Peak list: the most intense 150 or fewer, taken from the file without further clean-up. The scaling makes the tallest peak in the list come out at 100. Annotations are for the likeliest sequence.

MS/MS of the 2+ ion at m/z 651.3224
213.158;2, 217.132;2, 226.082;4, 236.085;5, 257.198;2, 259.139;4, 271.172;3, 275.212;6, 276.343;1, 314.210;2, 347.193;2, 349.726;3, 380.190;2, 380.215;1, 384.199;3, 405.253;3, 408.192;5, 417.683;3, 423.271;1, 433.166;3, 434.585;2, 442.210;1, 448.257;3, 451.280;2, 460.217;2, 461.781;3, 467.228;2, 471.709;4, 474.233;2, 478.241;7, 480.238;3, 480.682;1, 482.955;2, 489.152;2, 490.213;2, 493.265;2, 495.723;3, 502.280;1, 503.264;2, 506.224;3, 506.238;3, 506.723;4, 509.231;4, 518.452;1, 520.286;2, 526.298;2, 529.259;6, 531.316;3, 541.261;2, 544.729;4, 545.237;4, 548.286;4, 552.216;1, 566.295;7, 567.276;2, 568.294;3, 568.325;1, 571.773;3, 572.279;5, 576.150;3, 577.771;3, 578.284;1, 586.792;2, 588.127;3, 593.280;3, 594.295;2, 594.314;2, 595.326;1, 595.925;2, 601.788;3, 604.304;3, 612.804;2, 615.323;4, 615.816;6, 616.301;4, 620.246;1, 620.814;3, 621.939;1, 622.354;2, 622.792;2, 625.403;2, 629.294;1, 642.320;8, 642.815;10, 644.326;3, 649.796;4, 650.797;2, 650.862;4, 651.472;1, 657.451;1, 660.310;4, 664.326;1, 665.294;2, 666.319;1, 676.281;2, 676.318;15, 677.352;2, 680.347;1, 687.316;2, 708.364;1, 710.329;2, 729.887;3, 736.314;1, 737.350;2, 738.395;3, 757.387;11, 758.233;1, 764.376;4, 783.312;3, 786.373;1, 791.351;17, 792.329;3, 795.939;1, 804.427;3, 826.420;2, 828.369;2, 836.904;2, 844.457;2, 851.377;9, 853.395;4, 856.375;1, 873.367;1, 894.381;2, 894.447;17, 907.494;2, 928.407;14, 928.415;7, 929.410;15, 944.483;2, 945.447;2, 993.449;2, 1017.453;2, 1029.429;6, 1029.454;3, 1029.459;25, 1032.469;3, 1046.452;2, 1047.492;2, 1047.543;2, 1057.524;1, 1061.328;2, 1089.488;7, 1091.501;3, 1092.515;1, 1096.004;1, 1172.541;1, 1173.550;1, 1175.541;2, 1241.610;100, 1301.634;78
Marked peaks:
- y2-H2O, 257.198
- y2, 275.212
- b3, 408.192
- y8++, 529.259
- precursor-H2O++, 642.320
- precursor-NH3++, 642.815
- y6, 757.387
- y7, 894.447
- precursor, 1301.634
Suggested sequence: MLYHYFGDKK 90%
PTMs: none
Molecular formula: C62H88N14O15S
Precursor mass error: +2.2 ppm
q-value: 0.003
Protein: TetR-family transcriptional regulator (CCNA_02691, A0A0H3CAH4)
Protein positions: 64-73
Residues the ladder does not order: M1-L2, Y5-D8

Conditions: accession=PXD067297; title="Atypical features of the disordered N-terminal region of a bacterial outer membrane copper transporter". The sample material stems from Caulobacter vibrioides NA1000. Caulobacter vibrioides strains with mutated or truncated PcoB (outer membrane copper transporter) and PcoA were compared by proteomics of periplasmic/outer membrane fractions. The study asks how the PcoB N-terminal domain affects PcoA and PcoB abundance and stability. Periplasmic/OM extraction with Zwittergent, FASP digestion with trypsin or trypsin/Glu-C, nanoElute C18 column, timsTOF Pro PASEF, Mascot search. Recorded for this sample: strain: NA1000; medium: PYE. The proteins had been digested by trypsin. MS used: timsTOF Pro.